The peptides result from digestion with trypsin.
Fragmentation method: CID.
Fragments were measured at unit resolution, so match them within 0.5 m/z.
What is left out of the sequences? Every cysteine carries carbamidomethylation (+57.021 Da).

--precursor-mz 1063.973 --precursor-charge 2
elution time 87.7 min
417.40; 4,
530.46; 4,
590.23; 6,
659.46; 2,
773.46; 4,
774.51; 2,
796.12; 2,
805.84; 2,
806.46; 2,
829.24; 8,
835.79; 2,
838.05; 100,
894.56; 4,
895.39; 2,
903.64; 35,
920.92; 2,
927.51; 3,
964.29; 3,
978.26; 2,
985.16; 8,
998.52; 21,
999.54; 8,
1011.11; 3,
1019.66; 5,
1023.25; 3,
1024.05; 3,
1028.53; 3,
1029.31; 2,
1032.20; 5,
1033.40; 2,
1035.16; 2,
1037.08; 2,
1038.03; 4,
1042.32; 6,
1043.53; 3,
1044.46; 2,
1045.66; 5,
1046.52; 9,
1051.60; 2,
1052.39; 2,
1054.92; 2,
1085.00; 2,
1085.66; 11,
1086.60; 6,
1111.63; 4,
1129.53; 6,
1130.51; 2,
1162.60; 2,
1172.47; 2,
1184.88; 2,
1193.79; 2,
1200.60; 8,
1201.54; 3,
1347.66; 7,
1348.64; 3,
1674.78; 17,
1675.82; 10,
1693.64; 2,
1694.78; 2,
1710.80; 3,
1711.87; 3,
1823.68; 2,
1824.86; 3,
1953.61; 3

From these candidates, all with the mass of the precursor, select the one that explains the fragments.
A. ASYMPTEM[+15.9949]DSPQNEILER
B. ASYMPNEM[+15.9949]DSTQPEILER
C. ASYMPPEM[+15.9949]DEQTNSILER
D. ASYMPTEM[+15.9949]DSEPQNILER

A
Matched b and y fragment ions: 18 for A, 11 for B, 10 for C and 16 for D.

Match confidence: 0.99
Fragment assignments: [(838.05, "y14++"), (903.64, "y15++"), (998.52, "y8"), (1674.78, "y14"), (1085.66, "y9"), (1675.82, "y14 isotope"), (1200.60, "y10"), (829.24, "y14-H2O++"), (999.54, "y8 isotope"), (985.16, "y16++"), (1347.66, "y11"), (1129.53, "b10"), (1086.60, "y9 isotope"), (1042.32, "b9"), (1019.66, "y17-H2O++"), (417.40, "y3"), (894.56, "y15-H2O++"), (773.46, "y6"), (530.46, "y4"), (1111.63, "b10-H2O"), (1201.54, "y10 isotope"), (1710.80, "b15"), (927.51, "b8"), (1028.53, "y17++"), (1348.64, "y11 isotope"), (1711.87, "b15 isotope"), (1694.78, "b15-NH3 isotope"), (1130.51, "b10 isotope"), (659.46, "y5"), (1693.64, "b15-NH3"), (774.51, "y6 isotope")]